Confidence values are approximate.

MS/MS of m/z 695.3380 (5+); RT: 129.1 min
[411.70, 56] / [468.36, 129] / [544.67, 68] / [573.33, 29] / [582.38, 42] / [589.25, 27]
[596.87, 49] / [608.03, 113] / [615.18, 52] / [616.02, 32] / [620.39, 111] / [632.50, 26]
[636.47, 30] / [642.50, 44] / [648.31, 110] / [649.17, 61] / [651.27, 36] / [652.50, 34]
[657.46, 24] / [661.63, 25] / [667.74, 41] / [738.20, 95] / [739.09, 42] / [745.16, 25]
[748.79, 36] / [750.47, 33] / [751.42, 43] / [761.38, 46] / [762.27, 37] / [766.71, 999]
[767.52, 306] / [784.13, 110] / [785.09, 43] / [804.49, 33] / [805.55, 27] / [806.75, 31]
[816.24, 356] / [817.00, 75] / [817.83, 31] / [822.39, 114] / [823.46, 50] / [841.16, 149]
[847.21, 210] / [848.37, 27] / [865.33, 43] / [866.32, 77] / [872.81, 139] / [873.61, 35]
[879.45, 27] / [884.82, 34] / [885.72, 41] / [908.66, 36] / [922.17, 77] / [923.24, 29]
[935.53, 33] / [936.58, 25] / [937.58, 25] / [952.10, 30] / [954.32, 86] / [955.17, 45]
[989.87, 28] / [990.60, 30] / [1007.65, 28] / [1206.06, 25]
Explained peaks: [(468.36, "y4"), (608.03, "y11²⁺"), (620.39, "b6"), (642.50, "y6"), (738.20, "y13²⁺"), (751.42, "b7"), (766.71, "y14²⁺"), (784.13, "b15²⁺"), (816.24, "y15²⁺"), (822.39, "b8"), (823.46, "b8 13C"), (841.16, "y23-H2O³⁺ or y23-NH3³⁺"), (847.21, "y23³⁺"), (872.81, "y16²⁺"), (935.53, "b9"), (936.58, "b9 13C"), (954.32, "y17²⁺")]
Proposed peptides:
1) FQSSAVMALQEACEAYLVGLFEDTNLCAIHAK, probability 90%
From protein: Histone H3.1 (H3C1, P68431)
Protein positions: 85-116

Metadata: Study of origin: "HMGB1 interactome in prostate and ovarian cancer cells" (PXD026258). organism=Homo sapiens. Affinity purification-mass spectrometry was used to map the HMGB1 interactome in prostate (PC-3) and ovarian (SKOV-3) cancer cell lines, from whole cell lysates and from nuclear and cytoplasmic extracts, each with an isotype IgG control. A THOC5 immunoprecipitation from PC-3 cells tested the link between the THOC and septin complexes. Experimental condition: material: cancer cells. Digestion protease: trypsin. Instrument used: LTQ Orbitrap Velos. Fragmentation used: CID. Fragment tolerance: 0.5 m/z.